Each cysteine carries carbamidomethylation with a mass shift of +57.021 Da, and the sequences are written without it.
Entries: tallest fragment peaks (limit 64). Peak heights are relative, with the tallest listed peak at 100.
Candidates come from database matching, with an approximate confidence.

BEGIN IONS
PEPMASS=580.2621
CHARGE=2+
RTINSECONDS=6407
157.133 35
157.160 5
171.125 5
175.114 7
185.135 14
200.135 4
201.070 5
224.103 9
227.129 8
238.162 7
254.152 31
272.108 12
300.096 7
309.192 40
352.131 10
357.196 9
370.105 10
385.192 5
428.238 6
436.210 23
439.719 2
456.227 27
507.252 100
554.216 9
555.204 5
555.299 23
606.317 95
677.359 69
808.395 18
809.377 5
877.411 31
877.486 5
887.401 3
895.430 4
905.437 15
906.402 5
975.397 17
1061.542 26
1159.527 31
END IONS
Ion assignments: y(4) (436.210); y(5) +A (507.252); y(6) +V (606.317); y(7) +A (677.359); y(8) +M (808.395); y(9) +S[Phospho] (975.397); b(3) +AIS[Phospho] (352.131); y(9)-H3PO4 (877.411); b(3)-H3PO4 (254.152); b(4)-H3PO4 (385.192); b(5)-H3PO4 (456.227); b(6)-H3PO4 (555.299); a(2) (157.133)
Call: AIS[Phospho]MAVASSSR
Confidence in the match: very strong, 99%
Runners-up: none close
Modified residues: phosphorylation on S3
Monoisotopic mass: 1158.5104 Da
Error: -0.7 ppm
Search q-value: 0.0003
Residues the ladder does not order: A1-I2, S8-R11

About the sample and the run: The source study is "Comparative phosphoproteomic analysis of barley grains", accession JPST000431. Sample details: organism: Hordeum vulgare; material: seed embryo; extract: phosphopeptide enrichment (HAMMOC). Proteolysis: trypsin. Data acquired on TripleTOF 5600.